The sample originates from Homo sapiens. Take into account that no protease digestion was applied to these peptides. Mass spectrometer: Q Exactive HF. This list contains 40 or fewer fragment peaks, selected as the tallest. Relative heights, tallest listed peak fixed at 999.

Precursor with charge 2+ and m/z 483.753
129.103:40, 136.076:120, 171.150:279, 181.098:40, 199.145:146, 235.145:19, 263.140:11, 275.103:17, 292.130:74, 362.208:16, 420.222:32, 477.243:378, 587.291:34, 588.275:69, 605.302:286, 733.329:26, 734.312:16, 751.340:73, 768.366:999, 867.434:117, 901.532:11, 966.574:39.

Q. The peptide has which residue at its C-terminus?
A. The residue is arginine (R).

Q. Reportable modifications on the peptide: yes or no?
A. None.

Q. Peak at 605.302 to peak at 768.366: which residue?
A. Here the gap is 163.064, a match for tyrosine (Y) with its residue mass of 163.063.

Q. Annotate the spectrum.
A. [(420.222, "y4+"), (477.243, "y5+ +G"), (605.302, "y6+ +Q"), (768.366, "y7+ +Y"), (867.434, "y8+ +V"), (199.145, "b2+ +VV"), (362.208, "b3+ +Y"), (588.275, "y6-NH3+"), (751.340, "y7-NH3+"), (171.150, "a2+"), (235.145, "internal VY-CO"), (263.140, "internal VY"), (292.130, "internal YQ"), (136.076, "imm Y")]

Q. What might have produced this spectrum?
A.
1) VVYQGGTSR [99%]

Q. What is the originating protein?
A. Villin-1 (VIL1, P09327), residues 497 to 505.